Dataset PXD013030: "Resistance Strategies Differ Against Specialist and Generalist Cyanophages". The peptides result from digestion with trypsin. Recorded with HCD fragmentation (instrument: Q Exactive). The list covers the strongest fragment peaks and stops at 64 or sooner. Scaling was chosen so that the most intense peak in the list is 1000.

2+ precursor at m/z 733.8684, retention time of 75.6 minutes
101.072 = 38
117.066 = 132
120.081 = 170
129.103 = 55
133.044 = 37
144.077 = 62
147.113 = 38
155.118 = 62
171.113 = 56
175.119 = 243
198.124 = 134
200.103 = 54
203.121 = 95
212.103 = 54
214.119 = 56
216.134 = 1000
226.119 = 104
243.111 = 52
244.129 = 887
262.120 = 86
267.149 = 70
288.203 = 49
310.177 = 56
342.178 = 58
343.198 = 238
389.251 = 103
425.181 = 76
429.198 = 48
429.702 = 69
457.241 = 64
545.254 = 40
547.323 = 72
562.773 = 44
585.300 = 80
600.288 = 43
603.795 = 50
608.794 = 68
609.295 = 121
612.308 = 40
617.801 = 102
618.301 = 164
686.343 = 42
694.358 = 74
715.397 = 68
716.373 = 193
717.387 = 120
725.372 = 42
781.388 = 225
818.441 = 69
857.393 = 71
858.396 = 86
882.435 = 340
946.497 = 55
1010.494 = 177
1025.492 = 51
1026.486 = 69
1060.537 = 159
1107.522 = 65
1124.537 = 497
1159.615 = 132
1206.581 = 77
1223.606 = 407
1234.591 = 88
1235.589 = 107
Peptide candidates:
  (cam)-SVVNQTSM(ox)SATIR 70%
Neutral mass: 1465.722 Da
Marked peaks: 101.072 immonium Q, 117.066 a1, 175.119 y1, 214.119 int(VN), 216.134 a2, 226.119 b2-H2O, 243.111 int(NQ), 244.129 b2, 288.203 y2, 342.178 int(VNQ), 343.198 b3, 389.251 y3, 457.241 b4, 547.323 y5, 562.773 y10(2+), 585.300 b5, 603.795 y11-NH3(2+), 612.308 y11(2+), 686.343 b6, 694.358 y6, 717.387 y7-CH4SO, 781.388 y7, 818.441 y8-CH4SO, 882.435 y8, 946.497 y9-CH4SO, 1010.494 y9, 1060.537 y10-CH4SO, 1124.537 y10, 1159.615 y11-CH4SO, 1206.581 y11-NH3, 1223.606 y11